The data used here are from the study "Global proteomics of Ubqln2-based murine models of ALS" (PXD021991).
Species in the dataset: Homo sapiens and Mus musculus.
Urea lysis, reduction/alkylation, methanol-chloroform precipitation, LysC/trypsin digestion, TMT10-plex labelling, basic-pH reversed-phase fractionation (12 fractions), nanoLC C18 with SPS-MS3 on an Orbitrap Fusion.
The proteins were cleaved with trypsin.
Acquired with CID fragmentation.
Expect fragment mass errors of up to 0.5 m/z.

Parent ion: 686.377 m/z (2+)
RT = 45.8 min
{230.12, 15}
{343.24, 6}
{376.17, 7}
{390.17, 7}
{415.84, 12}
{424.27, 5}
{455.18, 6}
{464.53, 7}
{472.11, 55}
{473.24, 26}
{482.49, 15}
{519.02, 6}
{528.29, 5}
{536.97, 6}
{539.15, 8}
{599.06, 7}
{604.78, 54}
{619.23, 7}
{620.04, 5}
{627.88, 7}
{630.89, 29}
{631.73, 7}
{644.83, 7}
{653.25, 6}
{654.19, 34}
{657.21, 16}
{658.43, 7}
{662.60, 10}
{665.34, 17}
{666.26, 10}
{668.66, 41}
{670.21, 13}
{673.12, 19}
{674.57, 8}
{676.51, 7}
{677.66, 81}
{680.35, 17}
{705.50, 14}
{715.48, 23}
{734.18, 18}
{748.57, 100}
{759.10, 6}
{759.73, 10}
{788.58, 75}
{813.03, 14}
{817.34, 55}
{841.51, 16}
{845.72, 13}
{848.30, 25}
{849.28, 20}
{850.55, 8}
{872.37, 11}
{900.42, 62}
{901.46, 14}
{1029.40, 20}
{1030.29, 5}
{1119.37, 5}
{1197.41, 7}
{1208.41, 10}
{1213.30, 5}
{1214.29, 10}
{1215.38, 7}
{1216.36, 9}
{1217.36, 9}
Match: (tmt)-IGQENEPSIR
Confidence in the match: 0.95
PTMs: a TMT 6/10/11-plex tag on the N-terminus | Bonds covered: 5 of 9 | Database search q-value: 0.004 | Protein: Alpha/beta-tubulin-N-acetyltransferase 9 (Nat9, Q3UG98) | Organism: Mus musculus | Residues the ladder does not order: G2-Q3, N5-E6, P7-I9
Marked peaks:
mz,ion
343.24,b1
455.18,y4-NH3
472.11,y4
528.29,b3
657.21,b4
677.66,precursor-H2O 2+
715.48,y6
872.37,a6
900.42,b6
901.46,b6 13C
1029.40,y9
1030.29,y9 13C
1197.41,b9